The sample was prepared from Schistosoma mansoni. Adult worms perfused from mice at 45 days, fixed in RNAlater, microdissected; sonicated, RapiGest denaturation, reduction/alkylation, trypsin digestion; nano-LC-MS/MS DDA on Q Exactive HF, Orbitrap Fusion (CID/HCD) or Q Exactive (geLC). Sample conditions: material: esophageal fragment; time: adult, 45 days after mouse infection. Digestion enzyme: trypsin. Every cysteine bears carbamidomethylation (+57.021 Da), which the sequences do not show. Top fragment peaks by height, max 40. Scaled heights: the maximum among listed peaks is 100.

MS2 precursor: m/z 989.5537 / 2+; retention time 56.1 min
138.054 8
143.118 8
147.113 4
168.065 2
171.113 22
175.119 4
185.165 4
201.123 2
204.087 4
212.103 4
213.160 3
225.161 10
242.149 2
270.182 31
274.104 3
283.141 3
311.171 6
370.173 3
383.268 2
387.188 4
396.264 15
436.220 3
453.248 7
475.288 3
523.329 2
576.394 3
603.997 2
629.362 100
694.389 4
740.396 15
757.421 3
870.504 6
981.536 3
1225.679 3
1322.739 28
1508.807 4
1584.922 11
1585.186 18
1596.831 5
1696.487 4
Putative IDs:
1. AVVLSADPNLQLQPGGASLK (prob. 0.99)
Modifications: none; Elemental formula: C87H148N24O28; Theoretical neutral mass: 1977.0895 Da; Explained intensity: 73%; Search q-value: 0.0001; Measured neutral mass: 1977.093 Da; Residues whose order the peaks leave open: A1-V2, A6-D7, P8-Q11, P14-G15, G16-L19
Peak assignments:
147.113 → y1+
475.288 → y5+
629.362 → y7+
757.421 → y8+
870.504 → y9+
1322.739 → y13+
1508.807 → y15+
171.113 → b2+
270.182 → b3+
383.268 → b4+
740.396 → y8-NH3+
981.536 → y10-NH3+
523.329 → b6-H2O+
143.118 → a2+
185.165 → int VL-CO
201.123 → int LS
212.103 → int PN
213.160 → int VL
242.149 → int LQ
274.104 → int SAD
283.141 → int QPG
370.173 → int PGGAS
387.188 → int LSAD
453.248 → int PNLQ
694.389 → int PNLQLQ